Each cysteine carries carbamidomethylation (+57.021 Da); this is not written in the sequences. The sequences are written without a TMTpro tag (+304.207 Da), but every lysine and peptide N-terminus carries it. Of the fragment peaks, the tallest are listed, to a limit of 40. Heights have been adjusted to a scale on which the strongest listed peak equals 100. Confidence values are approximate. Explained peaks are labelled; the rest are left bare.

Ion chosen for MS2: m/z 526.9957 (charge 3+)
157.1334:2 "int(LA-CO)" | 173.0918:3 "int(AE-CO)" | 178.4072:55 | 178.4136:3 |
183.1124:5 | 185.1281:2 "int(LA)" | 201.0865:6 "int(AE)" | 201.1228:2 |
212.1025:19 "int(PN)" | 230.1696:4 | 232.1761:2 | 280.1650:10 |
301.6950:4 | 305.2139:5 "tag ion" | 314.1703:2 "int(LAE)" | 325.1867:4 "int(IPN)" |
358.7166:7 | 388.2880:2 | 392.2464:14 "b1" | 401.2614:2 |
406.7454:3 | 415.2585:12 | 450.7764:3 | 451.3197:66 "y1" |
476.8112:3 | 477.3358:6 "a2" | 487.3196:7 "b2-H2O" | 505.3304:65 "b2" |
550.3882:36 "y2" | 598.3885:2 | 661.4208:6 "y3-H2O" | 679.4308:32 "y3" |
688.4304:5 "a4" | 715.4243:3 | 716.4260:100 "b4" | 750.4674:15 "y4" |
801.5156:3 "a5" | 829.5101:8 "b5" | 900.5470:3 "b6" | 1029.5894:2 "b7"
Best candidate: SIPNLAEVK (confidence 99%)
Molecular formula: C59[13C]14H125N13[15N]4O20; Precursor error: +0.9 ppm; Backbone bonds with an ion: 7 of 8; From protein: Protein deacetylase HDAC6 (HDAC6, Q9UBN7); Residues whose order the peaks leave open: P3-N4

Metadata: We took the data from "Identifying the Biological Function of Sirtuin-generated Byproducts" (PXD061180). The sample was taken from Homo sapiens. Recorded for this sample: strain: HCT116; material: cell lysate; extract: soluble fraction after 48-58 °C heat gradient; multiplexed treatments: water control, O-acetyl-ADP-ribose, ADP-ribose, nicotinamide, NAD, AMP (1 mM each). Digestion: trypsin. The instrument was Orbitrap Fusion Lumos, and the fragmentation method was HCD.